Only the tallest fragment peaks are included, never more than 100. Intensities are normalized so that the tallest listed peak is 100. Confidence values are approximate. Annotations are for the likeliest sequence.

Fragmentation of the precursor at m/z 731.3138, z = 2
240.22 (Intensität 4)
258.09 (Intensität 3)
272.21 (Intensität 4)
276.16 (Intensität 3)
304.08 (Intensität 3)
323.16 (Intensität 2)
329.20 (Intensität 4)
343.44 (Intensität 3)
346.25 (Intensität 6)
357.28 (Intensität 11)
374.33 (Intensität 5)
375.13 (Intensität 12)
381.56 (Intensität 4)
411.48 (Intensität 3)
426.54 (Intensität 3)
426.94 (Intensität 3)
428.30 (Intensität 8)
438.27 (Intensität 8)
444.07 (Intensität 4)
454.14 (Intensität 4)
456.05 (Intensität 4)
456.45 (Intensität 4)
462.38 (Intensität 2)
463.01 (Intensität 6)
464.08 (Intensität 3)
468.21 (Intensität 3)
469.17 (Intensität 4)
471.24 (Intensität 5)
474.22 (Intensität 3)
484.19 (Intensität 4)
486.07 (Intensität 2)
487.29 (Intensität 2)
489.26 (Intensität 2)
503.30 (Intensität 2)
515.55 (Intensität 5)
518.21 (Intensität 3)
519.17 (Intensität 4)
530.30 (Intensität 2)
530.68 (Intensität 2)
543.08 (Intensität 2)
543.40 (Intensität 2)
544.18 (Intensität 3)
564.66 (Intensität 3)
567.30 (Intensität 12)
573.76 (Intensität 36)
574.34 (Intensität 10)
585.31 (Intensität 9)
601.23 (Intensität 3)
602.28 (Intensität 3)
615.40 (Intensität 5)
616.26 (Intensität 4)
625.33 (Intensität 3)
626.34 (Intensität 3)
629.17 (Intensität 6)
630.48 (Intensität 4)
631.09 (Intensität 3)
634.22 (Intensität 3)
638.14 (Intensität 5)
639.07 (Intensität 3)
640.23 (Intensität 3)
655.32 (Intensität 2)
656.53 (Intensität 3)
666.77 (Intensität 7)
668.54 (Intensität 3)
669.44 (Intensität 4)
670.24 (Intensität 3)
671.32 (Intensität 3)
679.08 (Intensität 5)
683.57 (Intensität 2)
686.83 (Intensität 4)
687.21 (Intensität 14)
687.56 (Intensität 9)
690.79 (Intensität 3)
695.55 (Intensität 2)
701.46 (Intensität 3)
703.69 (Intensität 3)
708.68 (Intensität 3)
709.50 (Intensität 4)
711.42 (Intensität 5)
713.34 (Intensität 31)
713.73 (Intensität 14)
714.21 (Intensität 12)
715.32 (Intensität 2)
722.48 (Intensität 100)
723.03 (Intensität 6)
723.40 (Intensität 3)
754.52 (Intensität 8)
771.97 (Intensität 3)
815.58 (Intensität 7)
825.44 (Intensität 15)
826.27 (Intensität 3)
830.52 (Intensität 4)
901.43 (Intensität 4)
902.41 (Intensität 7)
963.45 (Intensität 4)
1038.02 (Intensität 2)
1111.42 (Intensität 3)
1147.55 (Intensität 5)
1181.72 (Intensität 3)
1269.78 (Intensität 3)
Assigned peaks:
ion	m/z
y2 +ER	304.08
y3 +A	375.13
y4 +S	462.38
y5 +Y	625.33
y6 +E	754.52
y7 +A	825.44
y10^2 +PSH	573.76
y3-18	357.28
precursor-18^2	722.48
y7 13C	826.27
Possible identities: {"EGEPSHAEYSAER": "secure, 98%"}
Modified residues: none; Calculated monoisotopic mass: 1460.6168 Da; Precursor mass error: -2.6 ppm; Explained intensity: 32%; Protein match: Aminotransferase class I/classII large domain-containing protein (AB1Y20_003887, A0AB34J8B1); Residues: 393-405; Order not shown by the fragments: E1-E3, P4-H6, E12-R13

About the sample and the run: Sample from Prymnesium parvum. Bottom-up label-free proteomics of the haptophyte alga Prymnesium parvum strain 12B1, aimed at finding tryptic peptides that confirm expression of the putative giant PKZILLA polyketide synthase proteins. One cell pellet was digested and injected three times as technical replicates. Sample conditions: strain: 12B1; material: lyophilized cell pellet; extract: tryptic peptides (urea/SDS lysate). Enzymatic digestion was performed using trypsin. Which instrument and fragmentation? Orbitrap Fusion and CID. The fragment scans are low resolution (about ±0.5 m/z).